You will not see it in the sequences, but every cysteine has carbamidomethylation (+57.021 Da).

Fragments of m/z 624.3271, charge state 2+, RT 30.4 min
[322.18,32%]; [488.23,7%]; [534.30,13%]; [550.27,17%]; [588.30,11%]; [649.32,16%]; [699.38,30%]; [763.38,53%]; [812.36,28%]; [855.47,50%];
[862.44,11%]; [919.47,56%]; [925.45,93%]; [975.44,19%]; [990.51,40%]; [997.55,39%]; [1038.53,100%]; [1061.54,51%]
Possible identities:
1. SVAAGVNVM[Oxidation]DLR: 99%
Formula: C51H90N16O18S
Theoretical neutral mass: 1246.6340 Da
Matched intensity: 54%
Bond coverage: 7 of 11
Measured neutral mass: 1246.640 Da
Fragment matches: 550.27 = y_4 | 649.32 = y_5 | 699.38 = y_6-CH4SO | 763.38 = y_6 | 855.47 = y_8-CH4SO | 862.44 = y_7 | 919.47 = y_8 | 990.51 = y_9 | 997.55 = y_10-CH4SO | 1061.54 = y_10

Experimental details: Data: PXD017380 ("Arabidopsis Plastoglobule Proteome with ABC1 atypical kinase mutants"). Derived from Arabidopsis thaliana. Proteolysis was carried out with trypsin. Data acquired on Q Exactive.